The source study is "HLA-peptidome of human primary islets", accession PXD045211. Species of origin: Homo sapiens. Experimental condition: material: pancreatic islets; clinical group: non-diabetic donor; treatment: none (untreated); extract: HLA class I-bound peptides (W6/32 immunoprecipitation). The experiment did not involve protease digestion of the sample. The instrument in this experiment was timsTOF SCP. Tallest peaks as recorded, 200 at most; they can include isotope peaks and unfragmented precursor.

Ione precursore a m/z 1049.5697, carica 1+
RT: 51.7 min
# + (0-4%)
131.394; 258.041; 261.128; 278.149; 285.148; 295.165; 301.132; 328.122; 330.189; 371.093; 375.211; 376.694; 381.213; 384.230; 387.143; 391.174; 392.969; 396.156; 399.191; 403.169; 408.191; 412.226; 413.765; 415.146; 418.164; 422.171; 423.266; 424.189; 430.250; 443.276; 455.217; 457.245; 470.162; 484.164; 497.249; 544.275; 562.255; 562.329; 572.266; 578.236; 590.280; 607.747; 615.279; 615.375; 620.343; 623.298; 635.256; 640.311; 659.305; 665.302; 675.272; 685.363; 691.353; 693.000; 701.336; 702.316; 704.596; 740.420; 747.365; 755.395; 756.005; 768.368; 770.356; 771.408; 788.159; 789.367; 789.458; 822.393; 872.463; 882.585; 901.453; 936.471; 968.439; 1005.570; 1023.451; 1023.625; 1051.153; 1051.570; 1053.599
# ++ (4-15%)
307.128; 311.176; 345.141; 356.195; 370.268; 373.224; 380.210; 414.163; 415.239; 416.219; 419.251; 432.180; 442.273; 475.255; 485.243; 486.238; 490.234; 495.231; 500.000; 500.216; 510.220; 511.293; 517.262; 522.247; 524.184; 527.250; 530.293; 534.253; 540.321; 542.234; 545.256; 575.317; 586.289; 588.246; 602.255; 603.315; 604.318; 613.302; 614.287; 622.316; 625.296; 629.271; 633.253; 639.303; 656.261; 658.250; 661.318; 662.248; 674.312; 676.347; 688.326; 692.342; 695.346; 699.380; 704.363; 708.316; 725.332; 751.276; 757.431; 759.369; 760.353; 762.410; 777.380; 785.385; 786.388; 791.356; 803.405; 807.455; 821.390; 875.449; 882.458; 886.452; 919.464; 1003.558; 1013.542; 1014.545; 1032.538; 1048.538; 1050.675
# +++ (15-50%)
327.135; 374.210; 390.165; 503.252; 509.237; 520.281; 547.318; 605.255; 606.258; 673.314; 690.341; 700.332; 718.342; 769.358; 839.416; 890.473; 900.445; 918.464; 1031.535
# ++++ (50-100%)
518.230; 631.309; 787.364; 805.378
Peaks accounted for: 419.251 = y4, 547.318 = y5, 676.347 = y6, 839.416 = y7, 936.471 = y8, 374.210 = b3, 503.252 = b4, 631.309 = b5, 718.342 = b6, 805.378 = b7, 918.464 = b8, 530.293 = y5-NH3, 485.243 = b4-H2O, 613.302 = b5-H2O, 614.287 = b5-NH3, 700.332 = b6-H2O, 787.364 = b7-H2O, 900.445 = b8-H2O, 475.255 = a4, 603.315 = a5, 690.341 = a6, 777.380 = a7, 890.473 = a8, 1031.535 = prec-H2O, 261.128 = int PY, 327.135 = int EQS-H2O, 345.141 = int EQS, 390.165 = int PYE, 416.219 = int QSSL, 432.180 = int EQSS, 518.230 = int PYEQ, 605.255 = int PYEQS, 375.211 = b3 13C, 391.174 = int PYE 13C, 604.318 = a5 13C, 606.258 = int PYEQS 13C, 691.353 = a6 13C, 701.336 = b6-H2O 13C, 901.453 = b8-H2O 13C, 919.464 = b8 13C, 1032.538 = prec-H2O 13C
Top candidate: LPYEQSSLL [high]
Precursor mass error: +17.5 ppm
Matched intensity: 56%
Backbone bonds with an ion: 8 of 8
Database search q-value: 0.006
Observed mass: 1048.562 Da
Residues whose order the peaks leave open: none